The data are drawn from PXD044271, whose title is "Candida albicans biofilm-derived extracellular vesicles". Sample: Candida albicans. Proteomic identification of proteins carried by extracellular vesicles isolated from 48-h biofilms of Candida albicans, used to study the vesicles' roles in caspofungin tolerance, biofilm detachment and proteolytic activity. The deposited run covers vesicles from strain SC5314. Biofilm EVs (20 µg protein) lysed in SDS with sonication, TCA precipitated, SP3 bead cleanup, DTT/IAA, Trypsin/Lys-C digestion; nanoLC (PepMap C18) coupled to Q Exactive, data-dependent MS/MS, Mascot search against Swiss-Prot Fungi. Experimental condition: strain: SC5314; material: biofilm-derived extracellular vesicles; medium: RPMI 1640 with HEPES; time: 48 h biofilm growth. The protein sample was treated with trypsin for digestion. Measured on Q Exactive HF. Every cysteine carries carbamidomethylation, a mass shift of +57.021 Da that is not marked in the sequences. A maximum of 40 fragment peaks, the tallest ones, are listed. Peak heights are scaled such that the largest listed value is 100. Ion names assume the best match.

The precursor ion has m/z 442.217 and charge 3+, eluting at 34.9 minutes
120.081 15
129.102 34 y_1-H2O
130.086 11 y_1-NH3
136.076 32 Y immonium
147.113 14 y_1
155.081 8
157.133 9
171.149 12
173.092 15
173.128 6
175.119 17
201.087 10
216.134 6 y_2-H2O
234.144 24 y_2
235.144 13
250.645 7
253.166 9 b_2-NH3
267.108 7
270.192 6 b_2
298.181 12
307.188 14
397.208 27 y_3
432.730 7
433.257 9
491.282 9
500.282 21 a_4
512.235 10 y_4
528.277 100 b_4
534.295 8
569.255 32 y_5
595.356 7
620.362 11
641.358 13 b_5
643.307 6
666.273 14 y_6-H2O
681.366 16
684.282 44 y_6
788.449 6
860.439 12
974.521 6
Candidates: {"LREELN[+0.9840]GDYSK": "99%"}
Elemental formula: C56H89N15O22 | Theoretical neutral mass: 1323.6307 Da | Matched intensity: 62% | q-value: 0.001 | Protein: Citrate synthase (CIT1, A0A1D8PSH3) | Protein positions: 315-325 | Organism: Candida albicans | Neutral mass: 1323.629 Da | Stretches of unproven order: L1-R2